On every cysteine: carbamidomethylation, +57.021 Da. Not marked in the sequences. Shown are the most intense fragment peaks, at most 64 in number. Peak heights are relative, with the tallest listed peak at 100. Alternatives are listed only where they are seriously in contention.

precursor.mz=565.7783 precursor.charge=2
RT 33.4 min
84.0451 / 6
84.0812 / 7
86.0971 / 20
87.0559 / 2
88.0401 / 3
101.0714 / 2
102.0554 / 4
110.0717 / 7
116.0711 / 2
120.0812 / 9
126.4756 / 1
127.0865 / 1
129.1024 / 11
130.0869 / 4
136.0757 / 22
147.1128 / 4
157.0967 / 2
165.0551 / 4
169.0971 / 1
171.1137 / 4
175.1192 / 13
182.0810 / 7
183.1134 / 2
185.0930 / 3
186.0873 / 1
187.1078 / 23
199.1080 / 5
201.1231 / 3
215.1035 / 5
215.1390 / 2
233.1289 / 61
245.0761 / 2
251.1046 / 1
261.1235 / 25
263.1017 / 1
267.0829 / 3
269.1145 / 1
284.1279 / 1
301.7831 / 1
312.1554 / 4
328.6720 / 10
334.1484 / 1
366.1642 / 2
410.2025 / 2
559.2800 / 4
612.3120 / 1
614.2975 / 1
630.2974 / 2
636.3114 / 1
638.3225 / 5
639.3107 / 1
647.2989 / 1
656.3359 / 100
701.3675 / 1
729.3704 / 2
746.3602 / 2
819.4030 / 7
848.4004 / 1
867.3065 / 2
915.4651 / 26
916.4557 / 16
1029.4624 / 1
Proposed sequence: DVPYPTPADR, probability 99%
Mods: none
Molecular formula: C50H75N13O17
Calculated monoisotopic mass: 1129.5404 Da
Error: +1.5 ppm
Backbone bonds with an ion: 5 of 9
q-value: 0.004
From protein: MSC1 protein (SMACR_07332, A0A8S8ZCX6)
Termini: one end was not made by the enzyme
Order not fixed by the main ion series: D1-V2, T6-D9
Labelled peaks: y6 656.34; int(PY-CO) 233.13; int(PY) 261.12; a2 187.11; Y immonium 136.08; y8 916.46; y1 175.12; y6(2+) 328.67; y7 819.40; y6-H2O 638.32; b2 215.10; int(PT) 199.11; b3 312.16; y5 559.28; int(PT-CO) 171.11; a1 88.04; y7(2+) 410.20; int(PA) 169.10; y6-NH3 639.31

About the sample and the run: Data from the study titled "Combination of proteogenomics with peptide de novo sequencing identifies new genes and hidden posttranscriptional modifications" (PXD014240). Species sampled: Sordaria macrospora. Protease for the digest: trypsin.